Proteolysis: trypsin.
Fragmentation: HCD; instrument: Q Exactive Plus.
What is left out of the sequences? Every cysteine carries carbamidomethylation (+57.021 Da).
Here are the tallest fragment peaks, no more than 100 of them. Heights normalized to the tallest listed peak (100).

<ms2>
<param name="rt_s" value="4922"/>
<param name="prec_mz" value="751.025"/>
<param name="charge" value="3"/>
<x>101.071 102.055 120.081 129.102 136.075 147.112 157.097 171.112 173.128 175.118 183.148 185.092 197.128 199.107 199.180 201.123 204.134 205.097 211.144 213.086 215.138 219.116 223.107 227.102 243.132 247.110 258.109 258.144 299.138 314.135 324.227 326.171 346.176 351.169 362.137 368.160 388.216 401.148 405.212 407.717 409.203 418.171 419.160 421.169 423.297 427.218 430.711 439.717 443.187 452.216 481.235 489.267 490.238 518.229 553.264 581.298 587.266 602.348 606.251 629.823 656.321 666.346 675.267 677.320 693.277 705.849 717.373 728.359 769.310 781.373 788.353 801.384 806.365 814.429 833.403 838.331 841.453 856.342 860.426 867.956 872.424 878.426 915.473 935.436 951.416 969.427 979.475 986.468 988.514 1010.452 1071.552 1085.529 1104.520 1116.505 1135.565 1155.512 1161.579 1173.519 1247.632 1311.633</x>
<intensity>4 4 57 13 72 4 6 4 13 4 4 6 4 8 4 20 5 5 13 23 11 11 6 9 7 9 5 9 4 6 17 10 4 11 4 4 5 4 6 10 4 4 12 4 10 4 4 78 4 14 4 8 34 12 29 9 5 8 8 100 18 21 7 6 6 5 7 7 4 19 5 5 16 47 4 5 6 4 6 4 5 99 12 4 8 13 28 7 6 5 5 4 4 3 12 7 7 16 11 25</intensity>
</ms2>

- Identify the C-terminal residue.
  Lysine (K)

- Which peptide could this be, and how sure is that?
  1. ISYGGAQEYFGVTPDITTM[+15.9949]GK 0.99

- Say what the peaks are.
  Imm-Q at 101.071; Imm-E at 102.055; Imm-F at 120.081; y1-H2O at 129.102; Imm-Y at 136.075; y1 at 147.112; int(GV) at 157.097; int(TP-CO) at 171.112; a2 at 173.128; int(PD-CO) at 185.092; int(IT-H2O) at 197.128; int(TP) at 199.107; b2 at 201.123; y2 at 204.134; int(FG) at 205.097; int(PD) at 213.086; int(IT) at 215.138; int(QE) at 258.109; int(GVT) at 258.144; int(TPD) at 314.135; int(PDI) at 326.171; b3-H2O at 346.176; y3 at 351.169; int(YFG) at 368.160; y4-CH4SO at 388.216; int(FGVT) at 405.212; y8-CH4SO++ at 407.717; int(QEY) at 421.169; int(TPDI) at 427.218; y8-H2O++ at 430.711; y8++ at 439.717; y4 at 452.216; y9-H2O++ at 481.235; y5-CH4SO at 489.267; y9++ at 490.238; y5 at 553.264; y6-CH4SO at 602.348; y6 at 666.346; b7 at 677.320; y7-CH4SO at 717.373; y7 at 781.373; b8-H2O at 788.353; b8 at 806.365; y8-CH4SO at 814.429; y8 at 878.426; y9-CH4SO at 915.473; y18-H2O++ at 935.436; b9-H2O at 951.416; b9 at 969.427; y9 at 979.475; b10 at 1116.505; y11 at 1135.565; b11-H2O at 1155.512; b11 at 1173.519

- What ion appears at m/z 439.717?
  m/z 439.717 = y8++; the last 8 residues (PDITTMGK), charge 2+.

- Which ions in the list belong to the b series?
  b2, b7, b8, b9, b10 and b11.

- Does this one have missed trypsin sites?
  No site was missed.

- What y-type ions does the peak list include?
  y1, y2, y3, y4, y5, y6, y7, y8, y9 and y11.